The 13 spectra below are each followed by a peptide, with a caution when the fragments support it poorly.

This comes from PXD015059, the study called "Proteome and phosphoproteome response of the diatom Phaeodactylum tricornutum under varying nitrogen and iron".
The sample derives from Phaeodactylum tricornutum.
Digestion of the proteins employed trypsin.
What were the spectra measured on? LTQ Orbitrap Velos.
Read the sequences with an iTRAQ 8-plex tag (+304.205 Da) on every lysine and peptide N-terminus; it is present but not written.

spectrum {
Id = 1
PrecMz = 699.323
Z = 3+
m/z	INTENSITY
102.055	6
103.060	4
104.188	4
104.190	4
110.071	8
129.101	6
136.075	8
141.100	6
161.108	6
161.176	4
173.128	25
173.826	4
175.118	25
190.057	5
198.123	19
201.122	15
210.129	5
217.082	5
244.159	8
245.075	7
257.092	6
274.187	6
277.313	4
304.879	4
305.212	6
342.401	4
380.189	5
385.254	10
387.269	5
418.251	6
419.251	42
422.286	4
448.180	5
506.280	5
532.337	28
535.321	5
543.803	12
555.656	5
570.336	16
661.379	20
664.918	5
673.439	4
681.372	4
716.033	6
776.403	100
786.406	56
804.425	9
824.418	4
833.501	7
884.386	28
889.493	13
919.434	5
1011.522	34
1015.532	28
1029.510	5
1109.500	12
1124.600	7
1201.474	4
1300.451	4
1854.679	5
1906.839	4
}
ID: NLEDIGS[Phospho]VSENS[Phospho]LVR
Reliability: secure
Could also be: none in contention
Interpreted peaks: 776.403 is b4, 786.406 is y7-H3PO4, 419.251 is b1, 1015.532 is b7-H3PO4, 532.337 is b2, 884.386 is y7, 175.118 is y1, 661.379 is b3, 570.336 is y5-H3PO4, 889.493 is b5, 1109.500 is y10-H3PO4, 245.075 is internal ED, 102.055 is imm E, 274.187 is y2, 305.212 is tag ion, 387.269 is y3, 217.082 is internal SE

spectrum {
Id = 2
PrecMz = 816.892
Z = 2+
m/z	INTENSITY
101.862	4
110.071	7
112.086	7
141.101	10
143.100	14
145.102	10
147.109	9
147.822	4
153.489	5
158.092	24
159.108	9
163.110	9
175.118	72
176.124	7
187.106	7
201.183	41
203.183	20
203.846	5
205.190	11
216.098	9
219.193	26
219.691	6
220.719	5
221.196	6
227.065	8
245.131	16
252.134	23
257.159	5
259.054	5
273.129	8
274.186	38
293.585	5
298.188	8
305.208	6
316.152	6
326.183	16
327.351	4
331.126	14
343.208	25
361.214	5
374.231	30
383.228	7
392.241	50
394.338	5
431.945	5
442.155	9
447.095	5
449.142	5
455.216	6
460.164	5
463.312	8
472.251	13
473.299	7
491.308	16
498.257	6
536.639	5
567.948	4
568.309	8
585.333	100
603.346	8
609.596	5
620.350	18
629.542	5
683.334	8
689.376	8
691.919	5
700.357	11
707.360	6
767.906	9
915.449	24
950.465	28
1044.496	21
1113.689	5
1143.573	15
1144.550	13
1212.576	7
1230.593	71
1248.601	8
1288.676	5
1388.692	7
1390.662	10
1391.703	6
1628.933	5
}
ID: SVESQDLES[Phospho]VR
Reliability: secure
Could also be: none in contention
Interpreted peaks: 585.333 is y5-H3PO4, 175.118 is y1, 392.241 is b1, 274.186 is y2, 950.465 is b6, 343.208 is y3-H3PO4, 915.449 is y8-H3PO4, 158.092 is y1-NH3, 1044.496 is y9-H3PO4, 620.350 is b3, 491.308 is b2, 472.251 is y4-H3PO4, 700.357 is y6-H3PO4, 216.098 is internal SQ, 463.312 is a2, 689.376 is b4-H2O, 473.299 is b2-H2O, 112.086 is imm R-NH3, 305.208 is tag ion, 257.159 is y2-NH3, 460.164 is internal ESQD

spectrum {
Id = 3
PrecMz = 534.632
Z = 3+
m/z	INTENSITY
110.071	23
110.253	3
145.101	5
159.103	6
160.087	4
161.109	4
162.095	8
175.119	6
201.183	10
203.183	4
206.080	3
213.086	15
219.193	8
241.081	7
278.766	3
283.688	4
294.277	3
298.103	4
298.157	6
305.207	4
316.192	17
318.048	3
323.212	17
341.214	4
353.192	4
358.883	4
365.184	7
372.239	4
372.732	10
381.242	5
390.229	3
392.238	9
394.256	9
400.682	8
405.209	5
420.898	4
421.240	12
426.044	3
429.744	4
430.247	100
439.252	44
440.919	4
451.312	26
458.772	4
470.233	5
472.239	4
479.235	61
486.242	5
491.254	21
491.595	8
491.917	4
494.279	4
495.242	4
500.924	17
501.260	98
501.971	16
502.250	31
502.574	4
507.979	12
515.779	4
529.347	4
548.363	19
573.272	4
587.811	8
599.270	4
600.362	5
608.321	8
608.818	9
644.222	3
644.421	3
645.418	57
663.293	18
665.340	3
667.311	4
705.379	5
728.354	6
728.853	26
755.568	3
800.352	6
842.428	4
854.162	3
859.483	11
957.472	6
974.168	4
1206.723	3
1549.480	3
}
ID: SRT[Phospho]LDPPK
Reliability: probable
Could also be: S[Phospho]RTLDPPK - outside chance
Interpreted peaks (best match): 430.247 is b5-H3PO4 2+, 479.235 is b5 2+, 645.418 is y3, 451.312 is y1, 548.363 is y2, 316.192 is b3-H3PO4 2+, 323.212 is y3 2+, 501.971 is precursor-H3PO4 3+, 859.483 is b5-H3PO4, 372.732 is b4-H3PO4 2+, 392.238 is b1, 365.184 is b3 2+, 957.472 is b5, 470.233 is b5-H2O 2+, 305.207 is tag ion, 842.428 is b4

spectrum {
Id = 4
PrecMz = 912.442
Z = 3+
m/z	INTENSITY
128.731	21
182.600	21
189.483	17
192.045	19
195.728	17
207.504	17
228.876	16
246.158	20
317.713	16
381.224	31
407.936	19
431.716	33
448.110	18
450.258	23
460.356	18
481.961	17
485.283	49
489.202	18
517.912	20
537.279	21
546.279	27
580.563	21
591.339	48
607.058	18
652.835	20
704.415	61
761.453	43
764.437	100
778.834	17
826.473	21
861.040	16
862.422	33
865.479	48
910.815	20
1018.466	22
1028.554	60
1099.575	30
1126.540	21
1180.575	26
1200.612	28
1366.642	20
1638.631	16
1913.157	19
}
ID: GGTALGSSSSAADATAYTPLS[Phospho]PAAAR
Reliability: probable
Could also be: none in contention
Interpreted peaks: 764.437 is y8-H3PO4, 704.415 is b5, 1028.554 is y10-H3PO4, 485.283 is y5, 865.479 is y9-H3PO4, 591.339 is b4, 761.453 is b6, 431.716 is y8 2+, 862.422 is y8, 1099.575 is y11-H3PO4, 1126.540 is y10, 246.158 is y2

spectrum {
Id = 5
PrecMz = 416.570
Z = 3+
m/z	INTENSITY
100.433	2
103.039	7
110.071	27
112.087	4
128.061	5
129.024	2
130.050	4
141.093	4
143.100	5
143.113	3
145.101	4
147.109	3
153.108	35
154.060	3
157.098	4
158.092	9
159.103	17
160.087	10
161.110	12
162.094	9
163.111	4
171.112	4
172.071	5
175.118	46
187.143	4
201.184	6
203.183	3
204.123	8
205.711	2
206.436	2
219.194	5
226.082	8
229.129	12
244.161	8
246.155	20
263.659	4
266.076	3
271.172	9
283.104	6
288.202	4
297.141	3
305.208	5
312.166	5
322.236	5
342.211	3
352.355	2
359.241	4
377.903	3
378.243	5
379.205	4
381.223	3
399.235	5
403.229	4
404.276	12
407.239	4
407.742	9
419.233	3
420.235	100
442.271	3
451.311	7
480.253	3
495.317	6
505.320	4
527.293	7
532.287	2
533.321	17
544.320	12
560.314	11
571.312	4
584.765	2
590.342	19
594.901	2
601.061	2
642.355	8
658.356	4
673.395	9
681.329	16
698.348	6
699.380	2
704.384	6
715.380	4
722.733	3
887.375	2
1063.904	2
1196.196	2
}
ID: DLGNQGLAR
Reliability: secure
Could also be: none in contention
Interpreted peaks: 420.235 is b1, 175.118 is y1, 246.155 is y2, 590.342 is b3, 533.321 is b2, 229.129 is y2-NH3, 544.320 is y5, 158.092 is y1-NH3, 527.293 is y5-NH3, 704.384 is b4, 698.348 is y7-NH3, 172.071 is internal GN, 399.235 is y4-NH3, 658.356 is y6, 359.241 is y3, 112.087 is imm R-NH3, 171.112 is internal LG, 715.380 is y7, 342.211 is y3-NH3

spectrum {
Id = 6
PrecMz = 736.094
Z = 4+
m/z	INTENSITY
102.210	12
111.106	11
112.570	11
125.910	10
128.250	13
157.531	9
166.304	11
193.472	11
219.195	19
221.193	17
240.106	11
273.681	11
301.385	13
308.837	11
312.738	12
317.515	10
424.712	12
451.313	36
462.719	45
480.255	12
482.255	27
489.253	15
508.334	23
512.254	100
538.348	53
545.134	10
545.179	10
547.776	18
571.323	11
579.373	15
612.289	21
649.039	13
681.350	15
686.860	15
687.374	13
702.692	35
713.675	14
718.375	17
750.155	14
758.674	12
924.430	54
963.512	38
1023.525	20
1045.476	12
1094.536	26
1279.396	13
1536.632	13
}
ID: TM[Oxidation]EQNVAELDGGESVGS[Phospho]GGNASK
Reliability: probable
Could also be: none in contention
Interpreted peaks: 924.430 is b5, 538.348 is y2, 963.512 is y8-H3PO4, 451.313 is y1, 482.255 is y8-H3PO4 2+, 1094.536 is b7

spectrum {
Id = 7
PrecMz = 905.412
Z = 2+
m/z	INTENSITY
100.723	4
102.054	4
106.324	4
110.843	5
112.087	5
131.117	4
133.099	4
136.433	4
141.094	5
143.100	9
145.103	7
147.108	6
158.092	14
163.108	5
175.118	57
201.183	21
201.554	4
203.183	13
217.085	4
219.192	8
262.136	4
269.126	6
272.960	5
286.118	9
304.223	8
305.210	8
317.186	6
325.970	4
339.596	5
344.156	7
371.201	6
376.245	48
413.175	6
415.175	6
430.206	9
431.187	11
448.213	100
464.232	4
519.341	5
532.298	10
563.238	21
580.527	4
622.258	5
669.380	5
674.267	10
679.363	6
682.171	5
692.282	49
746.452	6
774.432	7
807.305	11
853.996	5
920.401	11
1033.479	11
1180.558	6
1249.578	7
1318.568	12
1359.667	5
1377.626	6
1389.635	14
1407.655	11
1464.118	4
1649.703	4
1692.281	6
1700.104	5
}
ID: ASS[Phospho]FLLDEDSGER
Reliability: favoured
Could also be: AS[Phospho]SFLLDEDSGER - outside chance
Interpreted peaks (best match): 448.213 is y4, 175.118 is y1, 692.282 is y6, 376.245 is b1, 563.238 is y5, 158.092 is y1-NH3, 920.401 is y8, 431.187 is y4-NH3, 1033.479 is y9, 807.305 is y7, 532.298 is b3-H3PO4, 674.267 is y11 2+, 430.206 is y4-H2O, 305.210 is tag ion, 1249.578 is y11-H3PO4, 344.156 is y3-NH3, 1180.558 is y10, 679.363 is b4-H3PO4, 112.087 is imm R-NH3, 102.054 is imm E

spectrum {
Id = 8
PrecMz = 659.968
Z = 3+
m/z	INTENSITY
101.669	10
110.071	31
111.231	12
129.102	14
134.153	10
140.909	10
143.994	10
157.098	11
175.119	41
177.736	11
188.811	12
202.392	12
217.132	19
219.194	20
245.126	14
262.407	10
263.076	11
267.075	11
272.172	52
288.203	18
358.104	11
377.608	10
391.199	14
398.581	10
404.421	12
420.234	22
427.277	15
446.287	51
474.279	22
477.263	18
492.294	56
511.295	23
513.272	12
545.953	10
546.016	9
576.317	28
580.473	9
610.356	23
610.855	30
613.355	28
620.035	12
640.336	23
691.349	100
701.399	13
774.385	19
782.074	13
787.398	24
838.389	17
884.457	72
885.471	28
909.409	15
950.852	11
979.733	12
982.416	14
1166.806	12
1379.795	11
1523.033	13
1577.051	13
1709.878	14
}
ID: DGVDM[Oxidation]ASPFEGLS[Phospho]PR
Reliability: secure
Could also be: none in contention
Interpreted peaks: 691.349 is b4, 884.457 is y8-H3PO4, 272.172 is y2, 175.119 is y1, 787.398 is y7-H3PO4, 511.295 is y5-H3PO4, 640.336 is y6-H3PO4, 420.234 is b1, 477.263 is b2, 838.389 is b5

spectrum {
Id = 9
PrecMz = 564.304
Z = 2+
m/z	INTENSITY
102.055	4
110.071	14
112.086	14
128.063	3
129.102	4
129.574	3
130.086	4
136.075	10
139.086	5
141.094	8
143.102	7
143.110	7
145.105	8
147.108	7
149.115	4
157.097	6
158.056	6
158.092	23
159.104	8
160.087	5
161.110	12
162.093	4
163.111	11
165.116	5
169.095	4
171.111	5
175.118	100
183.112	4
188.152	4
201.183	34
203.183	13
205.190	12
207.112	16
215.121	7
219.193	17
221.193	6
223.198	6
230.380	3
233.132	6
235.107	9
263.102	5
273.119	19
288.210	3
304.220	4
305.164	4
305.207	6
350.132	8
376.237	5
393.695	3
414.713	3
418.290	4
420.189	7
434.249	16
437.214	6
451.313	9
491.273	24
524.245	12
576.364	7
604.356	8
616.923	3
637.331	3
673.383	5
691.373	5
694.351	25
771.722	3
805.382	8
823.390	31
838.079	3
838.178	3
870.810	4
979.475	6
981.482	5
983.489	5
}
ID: EGISFDR
Reliability: secure
Could also be: none in contention
Interpreted peaks: 175.118 is y1, 694.351 is y6, 491.273 is b2, 158.092 is y1-NH3, 273.119 is y2-NH3, 434.249 is b1, 112.086 is imm R-NH3, 524.245 is y4, 350.132 is internal SFD, 604.356 is b3, 576.364 is a3, 420.189 is y3-NH3, 437.214 is y3, 673.383 is b4-H2O, 102.055 is imm E, 637.331 is y5

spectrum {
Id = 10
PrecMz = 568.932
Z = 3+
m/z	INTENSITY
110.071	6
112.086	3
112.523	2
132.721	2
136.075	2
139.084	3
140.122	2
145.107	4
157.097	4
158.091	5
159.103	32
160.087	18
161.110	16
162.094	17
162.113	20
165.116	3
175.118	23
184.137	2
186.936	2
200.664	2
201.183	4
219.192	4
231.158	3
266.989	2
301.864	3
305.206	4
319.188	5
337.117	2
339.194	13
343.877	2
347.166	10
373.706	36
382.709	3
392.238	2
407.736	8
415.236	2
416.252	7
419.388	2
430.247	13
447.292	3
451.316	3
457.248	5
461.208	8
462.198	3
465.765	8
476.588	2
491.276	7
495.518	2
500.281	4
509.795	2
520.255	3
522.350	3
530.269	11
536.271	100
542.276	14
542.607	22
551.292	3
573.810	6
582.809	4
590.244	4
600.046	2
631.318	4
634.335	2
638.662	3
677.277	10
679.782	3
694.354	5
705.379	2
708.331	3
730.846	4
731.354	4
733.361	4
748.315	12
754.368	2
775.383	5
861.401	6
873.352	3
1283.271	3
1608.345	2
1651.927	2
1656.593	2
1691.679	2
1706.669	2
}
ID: RSES[Phospho]IASENGDR
Reliability: secure
Could also be: none in contention
Interpreted peaks: 536.271 is precursor-H3PO4 3+, 373.706 is b4-H3PO4 2+, 175.118 is y1, 430.247 is b5-H3PO4 2+, 339.194 is b3 2+, 748.315 is y7, 347.166 is y3, 677.277 is y6, 465.765 is b6-H3PO4 2+, 461.208 is y4, 861.401 is y8, 573.810 is b8-H3PO4 2+, 158.091 is y1-NH3, 590.244 is y5, 112.086 is imm R-NH3, 708.331 is b10 2+, 231.158 is b1 2+

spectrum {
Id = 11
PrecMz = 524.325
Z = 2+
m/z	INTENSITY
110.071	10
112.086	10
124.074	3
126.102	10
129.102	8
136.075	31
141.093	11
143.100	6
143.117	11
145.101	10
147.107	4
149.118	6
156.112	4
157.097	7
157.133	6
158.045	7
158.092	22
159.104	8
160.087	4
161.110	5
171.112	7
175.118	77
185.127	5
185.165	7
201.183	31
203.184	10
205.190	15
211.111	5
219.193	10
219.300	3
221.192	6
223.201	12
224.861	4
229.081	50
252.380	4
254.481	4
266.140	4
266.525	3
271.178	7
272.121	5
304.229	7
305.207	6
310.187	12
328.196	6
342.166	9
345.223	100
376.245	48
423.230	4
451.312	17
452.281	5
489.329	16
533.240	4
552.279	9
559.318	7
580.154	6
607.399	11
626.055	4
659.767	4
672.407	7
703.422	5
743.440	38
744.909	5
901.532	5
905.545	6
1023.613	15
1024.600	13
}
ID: AIVDGLR
Reliability: favoured
Could also be: none in contention
Interpreted peaks: 345.223 is y3, 175.118 is y1, 376.245 is b1, 158.092 is y1-NH3, 489.329 is b2, 112.086 is imm R-NH3, 672.407 is y6, 559.318 is y5, 271.178 is y2-NH3, 328.196 is y3-NH3, 703.422 is b4, 272.121 is internal VDG

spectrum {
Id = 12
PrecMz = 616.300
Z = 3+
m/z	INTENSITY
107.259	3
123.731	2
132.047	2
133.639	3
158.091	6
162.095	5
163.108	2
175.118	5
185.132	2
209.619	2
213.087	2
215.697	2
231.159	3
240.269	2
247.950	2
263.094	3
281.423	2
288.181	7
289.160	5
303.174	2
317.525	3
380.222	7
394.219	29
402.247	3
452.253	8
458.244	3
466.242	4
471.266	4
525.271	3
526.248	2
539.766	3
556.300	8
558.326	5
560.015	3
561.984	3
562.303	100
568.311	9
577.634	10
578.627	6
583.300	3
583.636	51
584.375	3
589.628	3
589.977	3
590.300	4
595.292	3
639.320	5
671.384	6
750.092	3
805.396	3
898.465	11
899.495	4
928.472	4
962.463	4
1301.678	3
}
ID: RNPDGSM[Oxidation]SIS[Phospho]IGGR
Reliability: favoured
Could also be: RNPDGSM[Oxidation]S[Phospho]ISIGGR - outside chance
Interpreted peaks (best match): 583.636 is precursor-H3PO4 3+, 394.219 is b4 2+, 288.181 is b2 2+, 671.384 is y7-H3PO4, 158.091 is y1-NH3, 175.118 is y1, 558.326 is b2-NH3, 289.160 is y3, 962.463 is y10-H3PO4, 471.266 is y5-H3PO4, 466.242 is b6 2+, 539.766 is b7 2+, 231.159 is b1 2+, 402.247 is y4

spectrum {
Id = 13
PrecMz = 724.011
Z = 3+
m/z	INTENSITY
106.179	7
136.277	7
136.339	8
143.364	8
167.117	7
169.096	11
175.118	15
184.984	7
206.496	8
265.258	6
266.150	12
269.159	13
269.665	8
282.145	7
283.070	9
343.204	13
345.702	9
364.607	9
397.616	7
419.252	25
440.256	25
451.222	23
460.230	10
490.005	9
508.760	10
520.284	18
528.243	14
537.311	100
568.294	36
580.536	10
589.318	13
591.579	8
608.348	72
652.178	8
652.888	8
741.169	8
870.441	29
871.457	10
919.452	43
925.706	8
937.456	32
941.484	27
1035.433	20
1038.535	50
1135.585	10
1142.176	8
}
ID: NTS[Phospho]FGSGPPAFDAPPPAR
Reliability: uncertain
Could also be: NT[Phospho]SFGSGPPAFDAPPPAR - outside chance; NTSFGS[Phospho]GPPAFDAPPPAR - outside chance
Interpreted peaks (best match): 537.311 is y5, 608.348 is y6, 1038.535 is y10, 568.294 is y11 2+, 937.456 is b7-H3PO4, 870.441 is y8, 941.484 is y9, 419.252 is b1, 440.256 is y4, 1035.433 is b7, 520.284 is y5-NH3, 175.118 is y1, 528.243 is internal PPAFD, 269.159 is y5 2+, 589.318 is b3-H3PO4, 343.204 is y3, 266.150 is internal PPA, 169.096 is internal PA, 1135.585 is y11